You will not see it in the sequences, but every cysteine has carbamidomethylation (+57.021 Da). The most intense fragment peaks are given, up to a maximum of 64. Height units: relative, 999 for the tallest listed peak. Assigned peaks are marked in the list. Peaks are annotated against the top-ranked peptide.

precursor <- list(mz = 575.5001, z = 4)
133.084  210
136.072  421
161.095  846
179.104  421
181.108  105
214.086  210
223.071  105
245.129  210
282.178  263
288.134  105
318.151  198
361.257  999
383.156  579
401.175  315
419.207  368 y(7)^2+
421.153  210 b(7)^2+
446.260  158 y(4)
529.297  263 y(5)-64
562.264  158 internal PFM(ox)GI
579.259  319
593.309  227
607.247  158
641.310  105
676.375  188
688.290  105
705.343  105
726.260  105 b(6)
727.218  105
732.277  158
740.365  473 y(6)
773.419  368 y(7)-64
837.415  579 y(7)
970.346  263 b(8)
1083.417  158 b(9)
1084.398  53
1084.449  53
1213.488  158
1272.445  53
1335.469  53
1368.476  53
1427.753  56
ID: KDDDHDDELEYSPFM(ox)GIEK (good, 90%)
PTMs: oxidation on M15; Molecular formula: C98H143N23O39S; Share of listed intensity explained: 31%; Backbone bonds with an ion: 7 of 18; Protein match: Coatomer subunit gamma (At4g34450, Q0WW26); Position in protein: 8-26; Protein's organism: Arabidopsis thaliana; Neutral mass: 2297.971 Da; Residues the ladder does not order: K1-D6, E10-S12, F14-M15, G16-K19

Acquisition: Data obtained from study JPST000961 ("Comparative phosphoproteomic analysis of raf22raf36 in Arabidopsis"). organism=Arabidopsis thaliana. The protein sample was treated with trypsin for digestion. MS/MS acquired on TripleTOF 5600.